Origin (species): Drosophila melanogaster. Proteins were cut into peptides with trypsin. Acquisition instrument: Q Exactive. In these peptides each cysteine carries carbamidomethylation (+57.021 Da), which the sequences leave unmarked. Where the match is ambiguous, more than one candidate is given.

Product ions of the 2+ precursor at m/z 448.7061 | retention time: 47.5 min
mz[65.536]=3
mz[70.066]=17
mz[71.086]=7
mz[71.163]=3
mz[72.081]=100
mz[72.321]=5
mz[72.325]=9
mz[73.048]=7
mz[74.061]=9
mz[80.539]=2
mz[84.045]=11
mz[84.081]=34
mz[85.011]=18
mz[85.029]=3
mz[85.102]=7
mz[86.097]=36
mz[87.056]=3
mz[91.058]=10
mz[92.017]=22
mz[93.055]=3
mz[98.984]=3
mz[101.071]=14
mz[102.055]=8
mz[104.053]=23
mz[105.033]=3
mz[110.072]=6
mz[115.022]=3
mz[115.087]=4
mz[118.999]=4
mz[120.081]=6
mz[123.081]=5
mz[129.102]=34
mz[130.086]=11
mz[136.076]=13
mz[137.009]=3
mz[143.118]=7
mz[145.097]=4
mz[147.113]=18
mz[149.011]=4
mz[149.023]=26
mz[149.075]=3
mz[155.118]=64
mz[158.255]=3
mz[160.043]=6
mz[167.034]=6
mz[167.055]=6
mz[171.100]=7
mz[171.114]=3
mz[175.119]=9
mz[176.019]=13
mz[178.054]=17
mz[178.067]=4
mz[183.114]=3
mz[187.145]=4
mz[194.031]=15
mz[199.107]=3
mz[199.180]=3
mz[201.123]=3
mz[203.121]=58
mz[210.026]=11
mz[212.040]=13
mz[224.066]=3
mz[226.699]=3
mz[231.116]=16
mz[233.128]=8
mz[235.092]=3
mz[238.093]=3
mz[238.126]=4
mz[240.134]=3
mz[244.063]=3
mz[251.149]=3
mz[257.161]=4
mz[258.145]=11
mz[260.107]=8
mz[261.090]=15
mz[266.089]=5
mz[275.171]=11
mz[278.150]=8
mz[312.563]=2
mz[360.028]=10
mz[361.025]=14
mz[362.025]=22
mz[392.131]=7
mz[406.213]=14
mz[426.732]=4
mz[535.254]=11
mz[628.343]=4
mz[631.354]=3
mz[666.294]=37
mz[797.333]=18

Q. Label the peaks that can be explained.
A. y1 +K = 147.11, y2 +Q = 275.17, y3 +M = 406.21, y4 +E = 535.25, y5 +M = 666.29, y6 +M = 797.33, b2 +VM = 231.12, y1-H2O = 129.10, y1-NH3 = 130.09, y2-H2O = 257.16, y2-NH3 = 258.15, a2 = 203.12, int MME = 392.13, imm. V = 72.08, imm. E-H2O = 84.05, imm. K-NH3 = 84.08, imm. Q = 101.07, imm. E = 102.06, imm. M = 104.05

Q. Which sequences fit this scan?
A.
#1 VMMEMQK | confident

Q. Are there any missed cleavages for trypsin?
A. No missed sites.

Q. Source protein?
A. Mediator of RNA polymerase II transcription subunit 7 (MED7, Q9GYV9), residues 139 to 145.

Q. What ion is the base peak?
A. m/z 72.081 is assigned as imm. V, that is, the immonium ion of valine.